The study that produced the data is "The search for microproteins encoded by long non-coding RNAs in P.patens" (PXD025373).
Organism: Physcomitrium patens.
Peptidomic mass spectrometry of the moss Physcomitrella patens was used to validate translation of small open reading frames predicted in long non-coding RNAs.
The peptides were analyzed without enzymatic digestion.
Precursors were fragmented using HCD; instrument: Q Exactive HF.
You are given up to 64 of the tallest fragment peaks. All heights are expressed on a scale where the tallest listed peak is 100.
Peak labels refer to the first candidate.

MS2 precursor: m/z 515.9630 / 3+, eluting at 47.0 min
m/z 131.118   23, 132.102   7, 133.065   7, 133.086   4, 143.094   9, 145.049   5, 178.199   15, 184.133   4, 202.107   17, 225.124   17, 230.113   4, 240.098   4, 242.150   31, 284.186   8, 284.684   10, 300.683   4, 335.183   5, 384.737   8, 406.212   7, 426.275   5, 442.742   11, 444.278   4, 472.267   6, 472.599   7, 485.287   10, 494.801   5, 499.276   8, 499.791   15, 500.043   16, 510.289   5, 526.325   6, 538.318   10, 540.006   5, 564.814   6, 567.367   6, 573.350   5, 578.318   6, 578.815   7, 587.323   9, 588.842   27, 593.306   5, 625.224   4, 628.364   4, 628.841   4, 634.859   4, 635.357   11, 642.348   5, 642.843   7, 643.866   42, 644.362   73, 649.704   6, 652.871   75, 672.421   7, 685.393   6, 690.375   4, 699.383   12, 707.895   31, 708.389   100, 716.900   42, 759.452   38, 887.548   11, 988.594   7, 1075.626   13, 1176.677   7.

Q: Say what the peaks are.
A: 132.102 (y(1) +L), 573.350 (y(4) +RWV), 672.421 (y(5) +V), 759.452 (y(6) +S), 887.548 (y(7) +K), 444.278 (y(7)^2), 988.594 (y(8) +T), 494.801 (y(8)^2), 1075.626 (y(9) +S), 538.318 (y(9)^2), 1176.677 (y(10) +T), 588.842 (y(10)^2), 652.871 (y(11)^2 +Q), 716.900 (y(12)^2 +Q), 242.150 (b(2) +LQ), 707.895 (b(12)^2), 643.866 (y(11)-H2O^2), 644.362 (y(11)-NH3^2), 708.389 (y(12)-NH3^2), 225.124 (b(2)-NH3), 699.383 (b(12)-NH3^2), 510.289 (p-NH3^3), 230.113 (internal QT)

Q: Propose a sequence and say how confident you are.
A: LQQTSTKSVRWVL
Certainty: 0.99

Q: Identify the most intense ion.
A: For m/z 708.389, the assignment is y(12)-NH3^2: the last 12 residues (QQTSTKSVRWVL), charge 2+ after loss of ammonia.

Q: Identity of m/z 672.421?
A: m/z 672.421 is assigned as y(5), that is, the last 5 residues (VRWVL), charge 1+.

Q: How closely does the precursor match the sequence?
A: Calculated m/z 515.9631 implies an error of -0.2 ppm.

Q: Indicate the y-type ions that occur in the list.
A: y1, y4, y5, y6, y7, y8, y9, y10, y11 and y12.